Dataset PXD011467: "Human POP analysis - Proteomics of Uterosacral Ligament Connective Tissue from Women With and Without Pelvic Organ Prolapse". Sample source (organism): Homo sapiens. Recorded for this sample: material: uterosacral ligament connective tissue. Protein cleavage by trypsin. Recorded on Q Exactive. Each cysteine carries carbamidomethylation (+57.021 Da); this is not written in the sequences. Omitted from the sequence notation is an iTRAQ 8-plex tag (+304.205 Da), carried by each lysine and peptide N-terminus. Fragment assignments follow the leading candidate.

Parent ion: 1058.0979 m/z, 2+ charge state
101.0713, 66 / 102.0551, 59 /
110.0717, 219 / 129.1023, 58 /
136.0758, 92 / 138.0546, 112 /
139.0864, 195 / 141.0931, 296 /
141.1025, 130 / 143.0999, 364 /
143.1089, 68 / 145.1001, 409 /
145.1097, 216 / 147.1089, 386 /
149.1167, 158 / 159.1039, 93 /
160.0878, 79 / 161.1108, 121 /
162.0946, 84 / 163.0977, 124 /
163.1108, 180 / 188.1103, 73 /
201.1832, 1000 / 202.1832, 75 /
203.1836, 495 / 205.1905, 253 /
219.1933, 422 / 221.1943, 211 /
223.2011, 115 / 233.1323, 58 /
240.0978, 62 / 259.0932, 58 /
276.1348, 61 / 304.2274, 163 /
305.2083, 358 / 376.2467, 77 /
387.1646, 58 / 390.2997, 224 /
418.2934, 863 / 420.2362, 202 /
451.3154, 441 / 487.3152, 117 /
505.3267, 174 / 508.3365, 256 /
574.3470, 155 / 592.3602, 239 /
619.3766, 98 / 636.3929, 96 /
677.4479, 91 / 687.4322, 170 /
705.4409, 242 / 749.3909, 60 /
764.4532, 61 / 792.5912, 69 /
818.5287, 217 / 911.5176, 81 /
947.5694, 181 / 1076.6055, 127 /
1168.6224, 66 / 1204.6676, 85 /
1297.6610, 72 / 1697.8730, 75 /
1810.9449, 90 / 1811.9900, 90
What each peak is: y1+ +K = 451.3154, y2+ +G = 508.3365, y3+ +Q = 636.3929, y4+ +Q = 764.4532, y5+ +F = 911.5176, y7+ +EQ = 1168.6224, y8+ +E = 1297.6610, y12+ = 1697.8730, b1+ +I = 418.2934, b2+ +S = 505.3267, b3+ +S = 592.3602, b4+ +L = 705.4409, b5+ +L = 818.5287, b6+ +E = 947.5694, b7+ +E = 1076.6055, b8+ +Q = 1204.6676, y3-NH3+ = 619.3766, b2-H2O+ = 487.3152, b3-H2O+ = 574.3470, b4-H2O+ = 687.4322, a1+ = 390.2997, a4+ = 677.4479, Imm-Q = 101.0713, Imm-E = 102.0551, tag ion = 305.2083
Peptide: ISSLLEEQFQQGK (0.99)
Modifications: only the fixed ones
Precursor mass error: -1.0 ppm
Protein match: Small ribosomal subunit protein eS8 (RPS8, P62241)
Order taken from the database: none